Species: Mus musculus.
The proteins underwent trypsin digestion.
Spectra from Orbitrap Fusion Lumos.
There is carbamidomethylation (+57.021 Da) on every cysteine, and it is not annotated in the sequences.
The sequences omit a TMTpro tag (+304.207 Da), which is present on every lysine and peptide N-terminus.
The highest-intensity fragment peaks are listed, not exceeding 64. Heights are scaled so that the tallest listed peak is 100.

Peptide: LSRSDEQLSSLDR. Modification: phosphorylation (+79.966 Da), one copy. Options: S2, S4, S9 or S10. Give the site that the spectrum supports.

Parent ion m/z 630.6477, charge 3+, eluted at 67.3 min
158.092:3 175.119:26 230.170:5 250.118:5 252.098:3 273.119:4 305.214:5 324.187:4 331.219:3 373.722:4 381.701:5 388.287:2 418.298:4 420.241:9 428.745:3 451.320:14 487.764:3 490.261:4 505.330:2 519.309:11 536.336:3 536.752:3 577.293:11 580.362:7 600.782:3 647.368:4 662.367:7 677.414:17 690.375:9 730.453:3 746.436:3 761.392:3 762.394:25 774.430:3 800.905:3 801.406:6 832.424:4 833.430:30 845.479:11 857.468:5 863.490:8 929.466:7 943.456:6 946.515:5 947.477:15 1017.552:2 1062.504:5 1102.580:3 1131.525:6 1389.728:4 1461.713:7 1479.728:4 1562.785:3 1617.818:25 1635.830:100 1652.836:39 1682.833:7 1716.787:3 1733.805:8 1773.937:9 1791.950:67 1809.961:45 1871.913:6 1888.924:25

The ions b3^2 at 331.219 and b2 at 505.330 fit S4 and not S2. Compatible with y5 at 577.293, y6 at 690.375 and y8 at 947.477: S4. Not compatible: S9. The assignment to S4 agrees with y5 at 577.293, y6 at 690.375 and y8 at 947.477, while the assignment to S10 does not. It is on S4, making the peptide LSRS(ph)DEQLSSLDR.

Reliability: secure, 98%
Ions assigned: 175.119 y1, 490.261 y4, 577.293 y5, 690.375 y6, 947.477 y8, 1062.504 y9, 418.298 b1, 505.330 b2, 331.219 b3^2, 943.456 b5, 536.752 b6^2, 600.782 b7^2, 800.905 b11^2, 158.092 y1-17, 273.119 y2-17, 801.406 y7-17, 929.466 y8-18, 1131.525 y10-98, 730.453 b4-98, 845.479 b5-98, 487.764 b6-98^2, 1102.580 b7-98, 1389.728 b10-98, 305.214 tag ion